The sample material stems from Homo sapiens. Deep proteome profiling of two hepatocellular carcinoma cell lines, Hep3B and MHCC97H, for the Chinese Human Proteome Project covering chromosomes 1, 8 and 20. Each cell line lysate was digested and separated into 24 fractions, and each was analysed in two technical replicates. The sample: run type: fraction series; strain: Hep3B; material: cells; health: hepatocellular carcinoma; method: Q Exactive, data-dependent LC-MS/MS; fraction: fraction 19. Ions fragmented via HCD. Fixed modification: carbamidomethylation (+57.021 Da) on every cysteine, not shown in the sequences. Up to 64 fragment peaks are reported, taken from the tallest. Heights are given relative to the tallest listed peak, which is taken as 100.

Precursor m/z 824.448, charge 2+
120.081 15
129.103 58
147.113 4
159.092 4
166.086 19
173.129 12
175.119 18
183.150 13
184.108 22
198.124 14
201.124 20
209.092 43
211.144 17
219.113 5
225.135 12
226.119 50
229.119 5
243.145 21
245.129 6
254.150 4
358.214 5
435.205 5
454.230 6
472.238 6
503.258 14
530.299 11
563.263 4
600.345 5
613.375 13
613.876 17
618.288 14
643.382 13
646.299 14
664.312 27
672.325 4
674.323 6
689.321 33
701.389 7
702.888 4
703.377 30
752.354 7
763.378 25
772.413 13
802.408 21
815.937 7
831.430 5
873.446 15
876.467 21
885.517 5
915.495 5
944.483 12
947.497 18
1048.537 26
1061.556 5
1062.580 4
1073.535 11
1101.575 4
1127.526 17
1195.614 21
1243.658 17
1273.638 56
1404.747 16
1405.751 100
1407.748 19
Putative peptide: NKPLFTALVTQCQK
Posterior probability: 0.99
Alternatives: -
PTMs: only the fixed ones
Formula: C73H122N20O21S
Cleavages seen: 10 of 13
Source protein: NAD(P)H-hydrate epimerase (NAXE, Q8NCW5)
Protein positions: 147-160
Precursor neutral mass: 1646.881 Da
Fragment matches:
120.081 15 immonium F
129.103 58 y1-H2O
147.113 4 y1
159.092 4 unassigned
166.086 19 unassigned
173.129 12 unassigned
175.119 18 unassigned
183.150 13 unassigned
184.108 22 unassigned
198.124 14 unassigned
201.124 20 unassigned
209.092 43 unassigned
211.144 17 unassigned
219.113 5 unassigned
225.135 12 b2-H2O
226.119 50 b2-NH3
229.119 5 unassigned
243.145 21 b2
245.129 6 unassigned
254.150 4 unassigned
358.214 5 internal-PLF
435.205 5 y3
454.230 6 unassigned
472.238 6 unassigned
503.258 14 unassigned
530.299 11 internal-PLFTA
563.263 4 y4
600.345 5 b5
613.375 13 unassigned
613.876 17 unassigned
618.288 14 unassigned
643.382 13 internal-PLFTAL
646.299 14 y5-H2O
664.312 27 y5
672.325 4 unassigned
674.323 6 unassigned
689.321 33 unassigned
701.389 7 b6
702.888 4 unassigned
703.377 30 y12++
752.354 7 unassigned
763.378 25 y6
772.413 13 unassigned
802.408 21 unassigned
815.937 7 precursor-NH3++
831.430 5 unassigned
873.446 15 unassigned
876.467 21 y7
885.517 5 b8
915.495 5 unassigned
944.483 12 unassigned
947.497 18 y8
1048.537 26 y9
1061.556 5 unassigned
1062.580 4 unassigned
1073.535 11 unassigned
1101.575 4 unassigned
1127.526 17 unassigned
1195.614 21 y10
1243.658 17 unassigned
1273.638 56 unassigned
1404.747 16 unassigned
1405.751 100 y12
1407.748 19 unassigned